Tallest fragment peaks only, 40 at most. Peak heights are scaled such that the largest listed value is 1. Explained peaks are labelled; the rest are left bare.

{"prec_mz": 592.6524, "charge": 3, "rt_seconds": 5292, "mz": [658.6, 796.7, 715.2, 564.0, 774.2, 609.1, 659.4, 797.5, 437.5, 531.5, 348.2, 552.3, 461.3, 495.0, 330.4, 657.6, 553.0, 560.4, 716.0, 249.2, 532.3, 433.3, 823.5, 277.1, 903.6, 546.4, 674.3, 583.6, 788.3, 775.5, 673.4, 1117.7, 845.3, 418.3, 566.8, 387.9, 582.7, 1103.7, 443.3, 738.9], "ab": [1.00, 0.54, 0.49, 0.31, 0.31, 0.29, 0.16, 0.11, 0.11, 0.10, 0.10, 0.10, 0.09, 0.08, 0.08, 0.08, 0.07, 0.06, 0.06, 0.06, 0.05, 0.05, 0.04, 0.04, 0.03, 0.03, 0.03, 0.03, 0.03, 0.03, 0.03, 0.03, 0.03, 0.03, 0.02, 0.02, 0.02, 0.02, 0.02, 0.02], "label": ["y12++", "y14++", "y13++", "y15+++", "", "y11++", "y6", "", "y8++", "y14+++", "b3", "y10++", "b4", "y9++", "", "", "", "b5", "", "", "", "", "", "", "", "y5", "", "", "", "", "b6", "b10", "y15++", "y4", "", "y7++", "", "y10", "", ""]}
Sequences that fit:
1. SPYIVLDDVDIKEAAK (prob. 99%)
PTMs: none | Precursor mass error: +0.1 ppm | Backbone bonds with an ion: 12 of 15 | Protein's organism: Staphylococcus aureus | Observed mass: 1774.935 Da | Order not shown by the fragments: E13-K16

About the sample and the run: This sample is of Staphylococcus aureus subsp. aureus str. Newman origin. Experimental condition: strain: Newman; material: cells; medium: chemically defined medium without methionine; treatment: methionine addition after methionine deprivation; dose: 10 mM methionine; time: 240 min after methionine addition; method: Orbitrap Elite, label-free. The protease used was trypsin. The fragments were produced by CID. Fragment tolerance: 0.5 m/z.